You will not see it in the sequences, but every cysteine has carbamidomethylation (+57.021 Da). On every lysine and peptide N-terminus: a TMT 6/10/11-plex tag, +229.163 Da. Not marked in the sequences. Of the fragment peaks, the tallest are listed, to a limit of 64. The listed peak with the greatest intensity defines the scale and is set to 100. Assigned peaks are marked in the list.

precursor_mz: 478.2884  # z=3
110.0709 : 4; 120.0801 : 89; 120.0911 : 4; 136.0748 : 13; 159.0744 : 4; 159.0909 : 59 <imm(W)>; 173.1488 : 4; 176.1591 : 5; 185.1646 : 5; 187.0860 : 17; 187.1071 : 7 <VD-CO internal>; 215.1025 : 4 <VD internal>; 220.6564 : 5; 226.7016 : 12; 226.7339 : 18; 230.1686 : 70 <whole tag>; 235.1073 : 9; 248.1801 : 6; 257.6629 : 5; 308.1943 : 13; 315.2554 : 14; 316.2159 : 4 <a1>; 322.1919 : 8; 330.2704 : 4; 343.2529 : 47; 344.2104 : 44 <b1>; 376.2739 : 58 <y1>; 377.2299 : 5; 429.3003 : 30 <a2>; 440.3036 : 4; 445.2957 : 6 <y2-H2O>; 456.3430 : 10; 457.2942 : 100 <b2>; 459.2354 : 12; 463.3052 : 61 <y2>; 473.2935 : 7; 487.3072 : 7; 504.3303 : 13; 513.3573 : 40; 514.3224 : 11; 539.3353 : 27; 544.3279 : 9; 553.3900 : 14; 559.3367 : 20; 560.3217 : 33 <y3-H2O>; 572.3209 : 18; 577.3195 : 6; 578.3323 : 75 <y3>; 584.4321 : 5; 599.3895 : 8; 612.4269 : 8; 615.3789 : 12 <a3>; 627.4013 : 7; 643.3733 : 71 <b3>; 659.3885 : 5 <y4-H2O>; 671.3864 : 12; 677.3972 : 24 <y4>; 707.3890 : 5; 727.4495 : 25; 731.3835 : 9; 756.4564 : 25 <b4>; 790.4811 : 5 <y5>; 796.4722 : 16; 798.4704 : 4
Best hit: NIWLVDSK, probability 99%
Modifications: only the fixed ones
Elemental formula: C61[13C]8H111N13[15N]2O17
Monoisotopic mass: 1431.8491 Da
Mass error: -4.0 ppm
Backbone bonds with an ion: 7 of 7
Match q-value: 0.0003
Observed mass: 1431.843 Da

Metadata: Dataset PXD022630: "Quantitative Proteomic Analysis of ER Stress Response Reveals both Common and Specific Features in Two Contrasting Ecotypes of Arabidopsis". Source species: Arabidopsis thaliana. Recorded for this sample: material: whole seedlings. Proteins were cut into peptides with trypsin. Precursors were fragmented using HCD; instrument: Q Exactive.